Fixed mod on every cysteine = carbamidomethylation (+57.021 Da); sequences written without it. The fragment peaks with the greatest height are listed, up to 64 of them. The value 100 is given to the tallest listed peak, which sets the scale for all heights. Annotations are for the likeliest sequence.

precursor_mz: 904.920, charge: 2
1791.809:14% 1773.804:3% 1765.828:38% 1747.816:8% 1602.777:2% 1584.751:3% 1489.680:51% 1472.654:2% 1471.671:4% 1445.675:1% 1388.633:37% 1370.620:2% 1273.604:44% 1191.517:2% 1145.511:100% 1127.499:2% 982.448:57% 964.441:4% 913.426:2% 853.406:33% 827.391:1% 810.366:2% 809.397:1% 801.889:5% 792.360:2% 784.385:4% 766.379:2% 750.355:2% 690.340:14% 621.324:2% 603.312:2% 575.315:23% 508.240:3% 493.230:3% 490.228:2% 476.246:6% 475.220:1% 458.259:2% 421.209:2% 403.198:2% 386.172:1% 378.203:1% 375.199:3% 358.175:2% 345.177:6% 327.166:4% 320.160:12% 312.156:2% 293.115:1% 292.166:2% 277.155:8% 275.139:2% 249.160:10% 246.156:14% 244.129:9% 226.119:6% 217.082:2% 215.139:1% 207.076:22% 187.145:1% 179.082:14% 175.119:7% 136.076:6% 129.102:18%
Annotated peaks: 1145.511 [y9]; 982.448 [y8]; 1489.680 [y12]; 1273.604 [y10]; 1388.633 [y11]; 853.406 [y7]; 575.315 [y5]; 207.076 [b1]; 179.082 [a1]; 246.156 [y2]; 690.340 [y6]; 320.160 [b2]; 244.129 [internal DK]; 175.119 [y1]; 476.246 [y4]; 136.076 [imm Y]; 345.177 [internal TDK]; 801.889 [y13 2+]; 1471.671 [y12-H2O]; 964.441 [y8-H2O]; 327.166 [internal TDK-H2O]; 1584.751 [y13-H2O]; 508.240 [internal TDKY]; 375.199 [y3]; 1127.499 [y9-H2O]; 810.366 [b6-NH3]; 421.209 [b3]; 292.166 [a2]; 1370.620 [y11-H2O]; 403.198 [b3-H2O]; 458.259 [internal LTDK]; 358.175 [y3-NH3]; 1472.654 [y12-NH3]; 217.082 [internal TD]; 1602.777 [y13]; 293.115 [internal YE]; 187.145 [internal LT-CO]; 827.391 [b6]; 215.139 [internal LT]
Peptide call: (+43.01)-YLTDKYEYDVTEAR
Estimated confidence: very likely, 90%
Other contenders: none close
Matched intensity: 79%; Bonds covered: 13 of 13; Measured neutral mass: 1807.825 Da

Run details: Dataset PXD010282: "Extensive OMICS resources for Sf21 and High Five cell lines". Species listed for the study: Spodoptera frugiperda and Trichoplusia ni. Conditions of this sample: strain: High Five; material: cells; extract: tryptic peptides, high pH reversed-phase prefractionated; method: MaxQuant Andromeda peak list, HCD FTMS. Protein digestion was performed with trypsin. Note that fragments of known charge are reported as if singly charged.